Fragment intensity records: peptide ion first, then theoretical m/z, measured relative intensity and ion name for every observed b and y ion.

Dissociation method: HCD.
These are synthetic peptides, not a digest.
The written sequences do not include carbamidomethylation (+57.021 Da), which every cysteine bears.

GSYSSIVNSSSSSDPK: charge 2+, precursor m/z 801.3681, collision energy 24
• x=1007.464 y=100 y10
• x=908.396 y=73 y9
• x=244.166 y=45 y2
• x=1120.548 y=27 y11
• x=794.353 y=25 y8
• x=1207.580 y=23 y12
• x=1294.612 y=16 y13
• x=707.321 y=15 y7
• x=595.272 y=13 b6
• x=395.156 y=13 b4
• x=694.341 y=10 b7
• x=620.289 y=7 y6
• x=1358.571 y=7 b14
• x=482.188 y=6 b5
• x=729.341 y=6 y14++
• x=308.124 y=6 b3
• x=533.257 y=6 y5
• x=359.193 y=6 y3
• x=446.225 y=4 y4
• x=895.416 y=3 b9
• x=647.810 y=3 y13++
• x=808.384 y=2 b8
• x=147.113 y=2 y1
• x=560.778 y=2 y11++
• x=982.448 y=1 b10
• x=604.294 y=1 y12++
• x=145.061 y=1 b2
• x=1243.544 y=1 b13

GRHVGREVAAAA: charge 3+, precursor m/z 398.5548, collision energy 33
• x=517.286 y=100 b10++
• x=481.768 y=80 b9++
• x=552.805 y=20 b11++
• x=446.249 y=19 b8++
• x=161.092 y=17 y2
• x=396.715 y=13 b7++
• x=214.130 y=6 b2
• x=332.194 y=4 b6++
• x=450.257 y=2 b4
• x=351.189 y=2 b3
• x=891.491 y=1 b8
• x=962.528 y=1 b9
• x=507.279 y=1 b5
• x=1033.565 y=1 b10

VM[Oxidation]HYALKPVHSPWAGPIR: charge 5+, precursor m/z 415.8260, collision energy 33
• x=175.119 y=100 y1
• x=442.277 y=97 y4
• x=385.256 y=95 y3
• x=288.203 y=86 y2
• x=193.132 y=49 y3++
• x=513.314 y=37 y5
• x=398.215 y=24 b10+++
• x=731.354 y=20 b6
• x=634.335 y=18 b17+++
• x=384.170 y=18 b3
• x=618.270 y=17 b5
• x=430.228 y=14 b7++
• x=221.642 y=13 y4++
• x=640.334 y=12 b11++
• x=459.576 y=10 b12+++
• x=608.833 y=8 y11++
• x=247.111 y=6 b2
• x=478.755 y=6 b8++
• x=659.349 y=6 y17+++
• x=521.603 y=4 b13+++
• x=274.120 y=4 b4++

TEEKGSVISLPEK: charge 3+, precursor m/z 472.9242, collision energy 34
• x=373.208 y=100 y3
• x=573.324 y=43 y5
• x=731.357 y=20 b7
• x=147.113 y=14 y1
• x=686.408 y=14 y6
• x=632.289 y=12 b6
• x=486.292 y=11 y4
• x=231.098 y=11 b2
• x=276.155 y=8 y2
• x=929.530 y=3 y9
• x=360.140 y=3 b3
• x=593.838 y=2 y11++
• x=545.257 y=2 b5
• x=187.108 y=2 y3++
• x=466.240 y=2 b9++
• x=488.235 y=2 b4
• x=931.473 y=2 b9
• x=529.316 y=2 y10++
• x=785.477 y=1 y7
• x=366.182 y=1 b7++
• x=316.648 y=1 b6++